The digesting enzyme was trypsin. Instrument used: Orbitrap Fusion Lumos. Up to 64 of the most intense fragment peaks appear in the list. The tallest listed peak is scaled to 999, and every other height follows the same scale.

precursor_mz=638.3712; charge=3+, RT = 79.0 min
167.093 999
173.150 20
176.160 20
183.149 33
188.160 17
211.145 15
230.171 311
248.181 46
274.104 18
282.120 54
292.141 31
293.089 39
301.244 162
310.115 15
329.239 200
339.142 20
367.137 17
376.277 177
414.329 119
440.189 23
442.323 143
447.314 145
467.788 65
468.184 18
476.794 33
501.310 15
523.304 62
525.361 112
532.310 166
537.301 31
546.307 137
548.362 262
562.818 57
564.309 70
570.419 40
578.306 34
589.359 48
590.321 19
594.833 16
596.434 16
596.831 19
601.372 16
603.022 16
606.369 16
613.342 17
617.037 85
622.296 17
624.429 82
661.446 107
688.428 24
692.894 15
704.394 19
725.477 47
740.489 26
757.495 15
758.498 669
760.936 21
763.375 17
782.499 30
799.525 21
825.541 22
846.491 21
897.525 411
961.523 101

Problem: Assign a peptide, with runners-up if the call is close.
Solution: [TMT6plex]-VIM[Oxidation]VTGDH[Carbamidomethyl]PITAK[TMT6plex]
Probability: 90%

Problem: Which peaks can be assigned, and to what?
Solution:
376.277: y1
447.314: y2
548.362: y3
661.446: y4
758.498: y5
476.794: y6^2+
562.818: y8^2+
613.342: y9^2+
329.239: b1
442.323: b2
589.359: b3
688.428: b4
846.491: b6
961.523: b7
578.306: b8^2+
740.489: y5-H2O
467.788: y6-H2O^2+
525.361: b3-CH4SO
624.429: b4-CH4SO
725.477: b5-CH4SO
782.499: b6-CH4SO
897.525: b7-CH4SO
301.244: a1
414.329: a2
617.037: p-CH4SO^3+
183.149: internal-PI-CO
211.145: internal-PI
274.104: internal-TGD
282.120: internal-DH[Carbamidomethyl]-CO
292.141: internal-H[Carbamidomethyl]P
310.115: internal-DH[Carbamidomethyl]
367.137: internal-GDH[Carbamidomethyl]
468.184: internal-TGDH[Carbamidomethyl]
230.171: whole tag

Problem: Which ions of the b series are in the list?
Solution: b1, b2, b3, b4, b6, b7 and b8.